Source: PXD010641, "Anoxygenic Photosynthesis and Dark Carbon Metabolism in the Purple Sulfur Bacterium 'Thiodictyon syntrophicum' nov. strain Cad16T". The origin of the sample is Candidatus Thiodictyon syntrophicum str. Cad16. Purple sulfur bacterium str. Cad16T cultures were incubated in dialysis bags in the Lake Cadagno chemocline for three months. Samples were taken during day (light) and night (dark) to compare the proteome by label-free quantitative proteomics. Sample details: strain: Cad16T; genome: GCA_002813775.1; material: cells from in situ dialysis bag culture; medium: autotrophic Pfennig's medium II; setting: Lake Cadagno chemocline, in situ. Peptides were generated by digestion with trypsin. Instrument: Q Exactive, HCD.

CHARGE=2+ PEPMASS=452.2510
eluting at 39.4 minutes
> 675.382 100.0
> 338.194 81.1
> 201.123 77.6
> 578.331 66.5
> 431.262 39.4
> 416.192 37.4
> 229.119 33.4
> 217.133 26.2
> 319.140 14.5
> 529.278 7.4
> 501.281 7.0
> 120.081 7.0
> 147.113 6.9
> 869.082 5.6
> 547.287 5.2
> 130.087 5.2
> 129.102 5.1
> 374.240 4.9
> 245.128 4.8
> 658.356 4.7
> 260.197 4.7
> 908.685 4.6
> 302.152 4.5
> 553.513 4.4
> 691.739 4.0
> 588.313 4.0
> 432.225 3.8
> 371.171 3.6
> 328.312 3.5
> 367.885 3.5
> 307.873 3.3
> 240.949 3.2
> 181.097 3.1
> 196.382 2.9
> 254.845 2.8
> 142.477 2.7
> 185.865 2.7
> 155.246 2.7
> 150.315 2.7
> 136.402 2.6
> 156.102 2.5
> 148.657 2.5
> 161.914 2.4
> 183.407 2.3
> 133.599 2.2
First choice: VEPFGNIK (confidence 99%)
Monoisotopic mass: 902.4862 Da | Error: +1.4 ppm | Backbone bonds with an ion: 6 of 7 | From protein: Heat-shock protein (THSYN_11770, A0A2K8U7K3) | Protein positions: 72-79 | Organism: Candidatus Thiodictyon | Measured neutral mass: 902.487 Da
Peak annotations:
mz,ion
120.081,immonium F
129.102,y1-H2O
130.087,y1-NH3
147.113,y1
201.123,a2
217.133,int PF-CO
229.119,b2
245.128,int PF
260.197,y2
302.152,int PFG
319.140,int FGN
338.194,y6(2+)
374.240,y3
416.192,int PFGN
431.262,y4
432.225,int FGNI
529.278,int PFGNI
578.331,y5
658.356,y6-NH3
675.382,y6